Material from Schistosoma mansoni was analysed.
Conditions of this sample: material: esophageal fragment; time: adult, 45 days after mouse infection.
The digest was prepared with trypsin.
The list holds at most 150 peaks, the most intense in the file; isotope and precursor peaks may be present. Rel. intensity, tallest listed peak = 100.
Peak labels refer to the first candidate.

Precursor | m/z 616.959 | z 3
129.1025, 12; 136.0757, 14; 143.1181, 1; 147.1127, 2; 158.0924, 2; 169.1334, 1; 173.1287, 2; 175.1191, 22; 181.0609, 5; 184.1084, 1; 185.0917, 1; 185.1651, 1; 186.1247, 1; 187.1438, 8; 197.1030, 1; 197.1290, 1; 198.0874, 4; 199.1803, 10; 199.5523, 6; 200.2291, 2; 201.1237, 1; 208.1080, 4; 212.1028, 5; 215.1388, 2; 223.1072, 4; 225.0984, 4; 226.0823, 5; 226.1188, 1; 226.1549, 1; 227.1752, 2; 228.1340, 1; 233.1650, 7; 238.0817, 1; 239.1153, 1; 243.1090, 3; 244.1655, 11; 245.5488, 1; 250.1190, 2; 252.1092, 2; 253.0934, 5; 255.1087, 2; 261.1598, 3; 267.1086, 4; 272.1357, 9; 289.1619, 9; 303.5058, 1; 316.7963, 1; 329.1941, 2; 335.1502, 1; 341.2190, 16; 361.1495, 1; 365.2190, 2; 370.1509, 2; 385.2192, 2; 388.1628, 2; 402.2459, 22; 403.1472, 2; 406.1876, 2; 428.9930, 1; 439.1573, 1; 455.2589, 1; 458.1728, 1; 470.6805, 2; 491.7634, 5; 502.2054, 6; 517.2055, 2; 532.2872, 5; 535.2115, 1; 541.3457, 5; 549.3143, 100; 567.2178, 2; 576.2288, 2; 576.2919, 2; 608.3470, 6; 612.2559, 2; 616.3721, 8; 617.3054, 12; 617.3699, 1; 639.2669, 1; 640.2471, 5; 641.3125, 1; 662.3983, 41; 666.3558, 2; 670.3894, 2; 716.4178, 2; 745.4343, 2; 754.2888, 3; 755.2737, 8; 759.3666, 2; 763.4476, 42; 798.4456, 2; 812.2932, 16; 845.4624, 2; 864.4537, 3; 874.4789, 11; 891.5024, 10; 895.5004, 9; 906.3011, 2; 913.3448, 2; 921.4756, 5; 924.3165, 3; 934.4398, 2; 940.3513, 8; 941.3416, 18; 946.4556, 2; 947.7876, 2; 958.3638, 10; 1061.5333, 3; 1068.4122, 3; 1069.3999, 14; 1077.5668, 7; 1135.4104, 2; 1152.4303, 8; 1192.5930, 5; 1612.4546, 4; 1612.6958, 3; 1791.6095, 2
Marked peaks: 175.12 (y1+ +R), 289.16 (y2+ +N), 402.25 (y3+ +I), 549.31 (y4+ +F), 662.40 (y5+ +I), 763.45 (y6+ +T), 891.50 (y7+ +Q), 1077.57 (y9+ +GE), 1192.59 (y10+ +D), 243.11 (b2+ +QN), 958.36 (b8+), 158.09 (y1-NH3+), 272.14 (y2-NH3+), 385.22 (y3-NH3+), 532.29 (y4-NH3+), 745.43 (y6-H2O+), 874.48 (y7-NH3+), 225.10 (b2-H2O+), 226.08 (b2-NH3+), 388.16 (b3-H2O+), 502.21 (b4-H2O+), 639.27 (b5-H2O+), 640.25 (b5-NH3+), 754.29 (b6-H2O+), 755.27 (b6-NH3+), 812.29 (b7-NH3+), 940.35 (b8-H2O+), 941.34 (b8-NH3+), 470.68 (b8-H2O++), 1068.41 (b9-H2O+), 1069.40 (b9-NH3+), 187.14 (int(TI-CO)), 197.13 (int(TI-H2O)), 215.14 (int(TI)), 228.13 (int(IN)), 233.17 (int(IF-CO)), 252.11 (int(NH)), 253.09 (int(HD)), 261.16 (int(IF)), 439.16 (int(HDGE)), 136.08 (Imm-Y)
Candidates:
* QNYNHDGEQTIFINR (high, 99%)
PTMs: none; Calculated mass: 1847.8551 Da; Matched intensity: 65%; Neutral mass: 1847.855 Da; Residues the ladder does not order: Q1-N2, Y3-H5, G7-E8